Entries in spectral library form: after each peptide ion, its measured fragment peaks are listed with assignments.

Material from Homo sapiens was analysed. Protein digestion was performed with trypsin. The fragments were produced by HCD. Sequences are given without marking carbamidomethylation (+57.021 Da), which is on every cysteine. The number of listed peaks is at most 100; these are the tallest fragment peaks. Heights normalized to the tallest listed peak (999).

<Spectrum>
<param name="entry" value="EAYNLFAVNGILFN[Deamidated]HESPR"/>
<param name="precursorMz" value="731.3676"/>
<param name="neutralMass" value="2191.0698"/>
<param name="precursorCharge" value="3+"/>
<MZ>101.0712 102.0553 110.0713 120.0809 130.0858 136.0756 143.1178 155.0815 157.1330 159.0919 169.0979 171.1126 172.0713 173.0924 173.1288 175.1182 183.0767 185.1289 199.1806 200.1396 201.0870 201.1235 211.1453 216.0976 219.1130 227.1750 228.1343 233.1652 242.1525 244.1639 261.1600 263.1379 271.1391 272.1716 278.1131 284.1962 285.1546 318.1459 318.1805 330.1804 332.1970 342.1746 346.1369 347.1805 355.2352 359.1992 364.1486 415.1560 427.2669 444.2081 460.1814 461.1724 472.2154 488.2476 500.7458 516.2851 563.2833 573.2653 574.2573 585.8000 586.2981 591.2822 608.2978 625.3068 626.3023 635.3110 642.8184 647.0012 666.3367 675.3148 692.3582 693.3499 719.8643 721.3436 727.8750 733.3893 740.3353 741.3291 792.8972 793.3884 801.4077 857.9446 858.4260 887.3990 903.4075 914.9709 915.9612 991.4560 996.4607 996.9794 997.4344 1000.4815 1103.5261 1119.5972 1170.5972 1215.5826 1231.5415 1233.6063 1284.6124 1384.6998</MZ>
<abundance>181 111 52 418 32 999 128 65 64 115 35 109 33 199 145 51 60 109 238 44 269 99 36 39 103 106 109 34 37 63 52 40 36 124 346 44 108 63 44 35 40 47 60 39 108 150 44 90 43 44 111 50 44 41 122 36 40 229 52 35 65 39 32 217 111 34 286 55 136 44 233 64 33 42 372 36 235 37 110 53 536 120 129 329 41 118 130 113 164 49 54 483 41 36 177 37 38 46 187 38</abundance>
<ann>"" "a1" "imm(H)" "imm(F)" "" "imm(Y)" "int. AV-CO" "" "" "" "" "int. AV" "int. NG" "a2" "" "y1" "b2-H2O" "" "int. IL-CO" "int. NL-CO" "b2" "" "" "" "int. FA" "int. IL" "int. NL" "int. LF-CO" "" "" "int. LF" "" "int. VNG" "y2" "int. YN" "int. GIL" "int. AVN" "" "int. FAV" "" "int. LFA" "y3-NH3" "b3-H2O" "" "" "y3" "b3" "" "" "y7 2+" "b4-H2O" "b4-NH3" "" "y4" "y8 2+" "" "a5" "b5-H2O" "b5-NH3" "y10 2+" "" "b5" "" "y5" "" "" "y11 2+" "" "" "" "y12 2+" "" "" "" "y13 2+" "" "y6" "" "y14-NH3 2+" "" "y14 2+" "y15 2+" "" "y7" "" "y16 2+" "" "" "" "" "" "y8" "" "" "y10" "" "" "" "y11" ""</ann>
</Spectrum>
Certainty: high